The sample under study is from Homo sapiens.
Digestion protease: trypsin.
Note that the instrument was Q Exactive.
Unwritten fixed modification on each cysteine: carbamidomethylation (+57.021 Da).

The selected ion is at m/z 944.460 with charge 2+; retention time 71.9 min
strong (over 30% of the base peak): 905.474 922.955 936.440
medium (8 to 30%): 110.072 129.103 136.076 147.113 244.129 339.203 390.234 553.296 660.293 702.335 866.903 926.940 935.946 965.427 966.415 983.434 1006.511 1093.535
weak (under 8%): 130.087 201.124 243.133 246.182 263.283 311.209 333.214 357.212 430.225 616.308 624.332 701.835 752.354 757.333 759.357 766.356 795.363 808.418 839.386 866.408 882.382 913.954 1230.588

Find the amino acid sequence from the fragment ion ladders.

The 2+ precursor ion, m/z 944.460, has neutral mass 1886.905 Da.

From a start of water plus a proton (19.018), the y ions read from the C-terminal end:
y1 147.113: +128.095 = K
y2 246.182: +99.069 = V
y3 333.214: +87.032 = S
y4 390.234: +57.020 = G
y5 553.296: +163.062 = Y
y6 624.332: +71.036 = A
y8 808.418: +184.086 = maybe P + S; order not shown
y9 905.474: +97.056 = P
y10 1006.511: +101.037 = T
y11 1093.535: +87.024 = S
y12 1230.588: +137.053 = H
The whole peptide (MH+) lies 657.32 above the last y ion, matching residues left unassigned

b series, reading in from the N-terminus, initial value a proton (1.007):
b2 244.129: +243.122 = maybe D + K, or R + S; order not shown
b3 357.212: +113.083 = L/I
b ion 795.363: +438.151 = residues left unassigned
b ion 882.382: +87.019 = S
b ion 983.434: +101.052 = T

b 357.212 plus y 1230.588 differs from the neutral mass plus two protons by 301.12 = maybe D + W; order not shown

What the steps support is <243.122>L<301.12>HSTP<184.086>AYGSVK; they leave the rest open. Read L as L or I.

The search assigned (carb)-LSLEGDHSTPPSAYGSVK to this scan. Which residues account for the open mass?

243.122: (carb)-LS, 243.122 by calculation
301.12: EGD, 301.091 by calculation
184.086: PS, 184.085 by calculation
The peptide's calculated mass is 1886.901 Da.

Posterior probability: 85%
Annotated peaks: 110.072: imm. H, 129.103: a1, 130.087: y1-NH3, 136.076: imm. Y, 147.113: y1, 201.124: internal SL, 243.133: internal LE, 244.129: b2, 246.182: y2, 333.214: y3, 339.203: b3-H2O, 357.212: b3, 390.234: y4, 553.296: y5, 624.332: y6, 701.835: y14^2, 702.335: y14^2 M+1, 766.356: y15^2, 795.363: b7, 808.418: y8, 866.408: y17^2, 866.903: y17^2 M+1, 882.382: b8, 905.474: y9, 935.946: p-NH3^2, 936.440: p-NH3^2 M+1, 965.427: b9-H2O, 983.434: b9, 1006.511: y10, 1093.535: y11, 1230.588: y12